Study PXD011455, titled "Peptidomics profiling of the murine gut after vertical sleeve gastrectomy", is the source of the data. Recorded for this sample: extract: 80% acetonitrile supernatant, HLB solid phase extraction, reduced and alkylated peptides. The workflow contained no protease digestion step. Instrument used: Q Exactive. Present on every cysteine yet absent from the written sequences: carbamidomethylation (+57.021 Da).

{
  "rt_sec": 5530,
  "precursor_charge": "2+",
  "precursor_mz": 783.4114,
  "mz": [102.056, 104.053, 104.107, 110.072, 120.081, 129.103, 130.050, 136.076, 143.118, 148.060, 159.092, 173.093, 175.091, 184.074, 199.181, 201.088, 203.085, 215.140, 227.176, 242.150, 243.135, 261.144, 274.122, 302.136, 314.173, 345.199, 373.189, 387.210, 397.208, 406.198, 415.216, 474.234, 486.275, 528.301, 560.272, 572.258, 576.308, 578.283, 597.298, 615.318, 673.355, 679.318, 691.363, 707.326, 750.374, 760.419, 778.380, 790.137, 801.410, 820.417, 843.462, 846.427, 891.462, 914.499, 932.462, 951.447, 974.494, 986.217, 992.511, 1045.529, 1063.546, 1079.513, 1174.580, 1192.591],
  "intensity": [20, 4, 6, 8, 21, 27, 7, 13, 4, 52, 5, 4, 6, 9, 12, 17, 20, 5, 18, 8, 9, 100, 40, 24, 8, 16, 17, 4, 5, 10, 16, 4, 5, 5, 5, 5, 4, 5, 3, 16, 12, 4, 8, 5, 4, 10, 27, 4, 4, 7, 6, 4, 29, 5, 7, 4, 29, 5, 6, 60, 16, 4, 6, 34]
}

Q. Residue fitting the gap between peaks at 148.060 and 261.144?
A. The step is 113.084; leucine or isoleucine (L/I) has residue mass 113.084 and matches it.

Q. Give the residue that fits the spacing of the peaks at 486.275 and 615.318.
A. Delta = 129.043; match: glutamate (E) (residue mass 129.043).

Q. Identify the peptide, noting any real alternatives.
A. MAAVLEYLTAEILE [confident, 99%]

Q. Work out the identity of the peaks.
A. 261.14 -> y2; 1045.53 -> b10-H2O; 148.06 -> y1; 274.12 -> b3; 1192.59 -> b11; 974.49 -> b9-H2O; 891.46 -> b8; 778.38 -> b7; 302.14 -> int. TAE; 102.06 -> imm E; 203.09 -> b2; 227.18 -> int. IL; 373.19 -> b4; 201.09 -> int. AE; 415.22 -> int. LTAE; 615.32 -> b6; 1063.55 -> b10; 136.08 -> imm Y; 199.18 -> int. IL-CO; 406.20 -> int. LEY; 243.14 -> y2-H2O; 314.17 -> int. AEI; 242.15 -> int. AAV; 130.05 -> y1-H2O; 175.09 -> a2; 1174.58 -> b11-H2O; 992.51 -> b9; 215.14 -> int. LT; 486.28 -> b5; 104.05 -> imm M; 173.09 -> int. TA

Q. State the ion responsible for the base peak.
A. m/z 261.144 is assigned as y2, that is, the last 2 residues (LE), charge 1+.